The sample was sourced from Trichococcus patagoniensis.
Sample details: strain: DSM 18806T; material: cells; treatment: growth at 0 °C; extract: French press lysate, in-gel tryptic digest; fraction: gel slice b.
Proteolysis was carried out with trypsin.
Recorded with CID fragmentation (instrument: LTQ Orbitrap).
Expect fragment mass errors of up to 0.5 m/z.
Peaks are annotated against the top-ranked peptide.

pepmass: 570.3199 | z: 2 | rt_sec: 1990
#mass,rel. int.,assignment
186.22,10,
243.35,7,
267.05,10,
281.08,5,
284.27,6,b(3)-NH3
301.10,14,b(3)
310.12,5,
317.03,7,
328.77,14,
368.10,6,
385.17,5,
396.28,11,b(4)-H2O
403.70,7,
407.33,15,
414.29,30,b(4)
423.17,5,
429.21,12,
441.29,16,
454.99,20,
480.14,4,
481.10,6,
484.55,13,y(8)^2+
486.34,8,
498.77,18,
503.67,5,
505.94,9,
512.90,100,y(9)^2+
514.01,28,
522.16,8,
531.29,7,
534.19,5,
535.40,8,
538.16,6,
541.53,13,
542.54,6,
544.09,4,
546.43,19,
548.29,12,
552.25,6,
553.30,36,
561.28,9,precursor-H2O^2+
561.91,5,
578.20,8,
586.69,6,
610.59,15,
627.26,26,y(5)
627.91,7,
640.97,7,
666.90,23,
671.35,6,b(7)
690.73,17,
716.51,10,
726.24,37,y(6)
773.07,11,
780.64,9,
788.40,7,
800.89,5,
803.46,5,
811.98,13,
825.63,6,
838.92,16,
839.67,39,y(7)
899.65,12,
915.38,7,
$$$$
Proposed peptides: {"DGKLVTGFFR": "98%"}
Mods: none
Precursor mass error: +10.3 ppm
Residues whose order the peaks leave open: T6-G7, F8-R10